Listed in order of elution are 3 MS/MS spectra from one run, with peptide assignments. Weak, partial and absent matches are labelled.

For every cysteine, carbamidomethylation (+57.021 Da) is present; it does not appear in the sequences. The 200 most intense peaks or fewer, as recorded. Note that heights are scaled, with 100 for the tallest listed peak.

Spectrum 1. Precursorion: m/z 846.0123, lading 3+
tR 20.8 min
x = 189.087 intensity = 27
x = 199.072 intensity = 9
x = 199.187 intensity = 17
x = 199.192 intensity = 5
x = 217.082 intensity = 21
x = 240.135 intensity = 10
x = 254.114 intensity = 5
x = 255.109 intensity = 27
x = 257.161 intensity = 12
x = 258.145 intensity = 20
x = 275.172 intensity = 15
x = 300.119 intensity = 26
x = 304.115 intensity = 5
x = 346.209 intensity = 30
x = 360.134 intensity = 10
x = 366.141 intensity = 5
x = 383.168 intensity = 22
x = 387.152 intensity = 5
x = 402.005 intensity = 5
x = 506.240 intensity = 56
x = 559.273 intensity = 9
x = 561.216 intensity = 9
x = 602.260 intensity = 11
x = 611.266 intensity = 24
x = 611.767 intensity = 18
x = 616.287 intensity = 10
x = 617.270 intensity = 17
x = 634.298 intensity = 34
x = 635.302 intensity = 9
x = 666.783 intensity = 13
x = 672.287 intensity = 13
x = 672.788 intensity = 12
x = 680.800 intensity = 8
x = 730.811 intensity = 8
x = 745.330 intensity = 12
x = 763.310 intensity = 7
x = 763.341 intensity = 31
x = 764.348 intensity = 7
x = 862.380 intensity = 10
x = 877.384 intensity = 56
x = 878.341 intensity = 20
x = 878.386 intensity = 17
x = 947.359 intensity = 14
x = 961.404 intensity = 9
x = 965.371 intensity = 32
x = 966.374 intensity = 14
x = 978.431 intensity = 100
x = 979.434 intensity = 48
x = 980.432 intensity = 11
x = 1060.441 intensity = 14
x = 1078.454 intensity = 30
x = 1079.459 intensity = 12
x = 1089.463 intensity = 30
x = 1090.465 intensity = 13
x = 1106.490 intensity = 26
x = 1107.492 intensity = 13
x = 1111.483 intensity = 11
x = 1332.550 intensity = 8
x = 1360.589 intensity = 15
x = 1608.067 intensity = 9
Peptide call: DTTSDKDDSLGS(+79.97)QQTNEQCAQK (99%)
Protein's organism: Homo sapiens
Neutral mass: 2535.015 Da
Residues whose order the peaks leave open: D1-T2, T3-D7, G11-Q13, Q21-K22
Assigned peaks: 189.087 a2 | 199.072 b2-H2O | 217.082 b2 | 257.161 y2-H2O | 258.145 y2-NH3 | 275.172 y2 | 300.119 b3-H2O | 304.115 int. TSD | 346.209 y3 | 360.134 int. QCA | 387.152 b4-H2O | 506.240 y4 | 617.270 y5-NH3 | 634.298 y5 | 635.302 y5 iso1 | 666.783 b13-H3PO4 2+ | 680.800 y12-H3PO4 2+ | 730.811 b14-H3PO4 2+ | 745.330 y6-H2O | 763.310 b7 | 763.341 y6 | 764.348 y6 iso1 | 877.384 y7 | 878.341 b8 | 878.386 y7 iso1 | 947.359 b9-H2O | 961.404 y8-NH3 | 965.371 b9 | 966.374 b9 iso1 | 978.431 y8 | 979.434 y8 iso1 | 980.432 y8 iso2 | 1060.441 b10-H2O | 1078.454 b10 | 1079.459 b10 iso1 | 1089.463 y9-NH3 | 1090.465 y9-NH3 iso1 | 1106.490 y9 | 1107.492 y9 iso1 | 1111.483 y20-H3PO4 2+ | 1332.550 b13-H3PO4 | 1360.589 y12-H3PO4

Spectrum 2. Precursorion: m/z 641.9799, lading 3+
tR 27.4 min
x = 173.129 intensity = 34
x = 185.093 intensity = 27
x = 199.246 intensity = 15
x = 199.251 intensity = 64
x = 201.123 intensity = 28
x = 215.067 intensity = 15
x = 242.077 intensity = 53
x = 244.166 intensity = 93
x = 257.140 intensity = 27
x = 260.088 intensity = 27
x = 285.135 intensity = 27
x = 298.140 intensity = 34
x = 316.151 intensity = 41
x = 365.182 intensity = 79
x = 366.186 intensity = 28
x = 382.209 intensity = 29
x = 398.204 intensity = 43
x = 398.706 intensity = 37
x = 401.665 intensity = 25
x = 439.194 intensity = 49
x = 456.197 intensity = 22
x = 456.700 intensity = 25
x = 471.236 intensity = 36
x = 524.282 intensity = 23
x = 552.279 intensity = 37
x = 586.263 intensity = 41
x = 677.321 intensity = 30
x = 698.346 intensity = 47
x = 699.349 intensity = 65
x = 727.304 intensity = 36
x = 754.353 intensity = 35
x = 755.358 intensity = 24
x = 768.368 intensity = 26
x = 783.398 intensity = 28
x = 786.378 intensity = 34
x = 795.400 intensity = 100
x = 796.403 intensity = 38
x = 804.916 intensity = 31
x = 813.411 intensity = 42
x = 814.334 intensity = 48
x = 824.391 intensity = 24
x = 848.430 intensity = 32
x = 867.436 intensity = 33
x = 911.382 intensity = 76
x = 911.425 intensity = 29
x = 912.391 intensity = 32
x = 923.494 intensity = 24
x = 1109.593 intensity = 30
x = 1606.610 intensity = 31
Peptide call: ISDVHFSVKPSASASS(+79.97)PK (80%); or ISDVHFSVKPSASAS(+79.97)SPK (10%); or ISDVHFSVKPSAS(+79.97)ASSPK (10%)
Protein's organism: Homo sapiens
Neutral mass: 1922.918 Da
Assigned peaks for the first candidate: 173.129 a2 | 201.123 b2 | 244.166 y2 | 298.140 b3-H2O | 316.151 b3 | 439.194 int. SDVH | 456.197 y9 2+ | 456.700 y9 2+ iso1 | 471.236 int. VHFS | 524.282 a5 | 552.279 b5 | 699.349 b6 | 727.304 y7 | 768.368 b7-H2O | 786.378 b7 | 813.411 y9-H3PO4 | 814.334 y8 | 867.436 b8-H2O | 911.382 y9 | 912.391 y9 iso1

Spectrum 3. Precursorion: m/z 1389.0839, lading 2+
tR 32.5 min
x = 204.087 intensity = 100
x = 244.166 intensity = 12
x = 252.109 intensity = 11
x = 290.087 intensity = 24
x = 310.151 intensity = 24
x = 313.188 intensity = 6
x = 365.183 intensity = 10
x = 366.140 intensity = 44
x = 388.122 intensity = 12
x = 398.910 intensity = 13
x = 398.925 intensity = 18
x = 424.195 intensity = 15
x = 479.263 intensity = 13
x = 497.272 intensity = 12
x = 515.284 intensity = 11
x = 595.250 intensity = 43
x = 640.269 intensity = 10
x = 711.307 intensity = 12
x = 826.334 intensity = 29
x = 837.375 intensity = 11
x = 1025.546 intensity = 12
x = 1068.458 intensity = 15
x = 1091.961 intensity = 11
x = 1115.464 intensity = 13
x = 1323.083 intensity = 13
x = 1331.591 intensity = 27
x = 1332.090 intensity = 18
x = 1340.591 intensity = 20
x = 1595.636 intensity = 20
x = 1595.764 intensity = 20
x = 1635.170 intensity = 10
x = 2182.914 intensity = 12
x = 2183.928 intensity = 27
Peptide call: TAHNSEADLEESFNEHELEPSS(+79.97)PK (80%); or TAHNSEADLEESFNEHELEPS(+79.97)SPK (10%)
Protein's organism: Homo sapiens
Neutral mass: 2776.153 Da
Assigned peaks for the first candidate: 244.166 y2 | 310.151 b3 | 313.188 y3-H3PO4 | 424.195 b4 | 497.272 y5-H3PO4 | 595.250 y5 | 640.269 b6 | 711.307 b7 | 826.334 b8 | 837.375 y7 | 1068.458 b10 | 1091.961 b19 2+ | 2182.914 b19 | 2183.928 b19 iso1

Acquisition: Sample source (organism): Homo sapiens. Sample details: strain: U2OS; material: cells; genotype: stable HA-RelA expression; treatment: etoposide; dose: 50 µM; time: 60 min; medium: DMEM with 10% FBS; extract: anti-HA RelA immunoprecipitation, TiO2 phosphopeptide enrichment. Enzymatic digestion was performed using trypsin. Peptides were fragmented with HCD and the spectra were recorded on Q Exactive HF.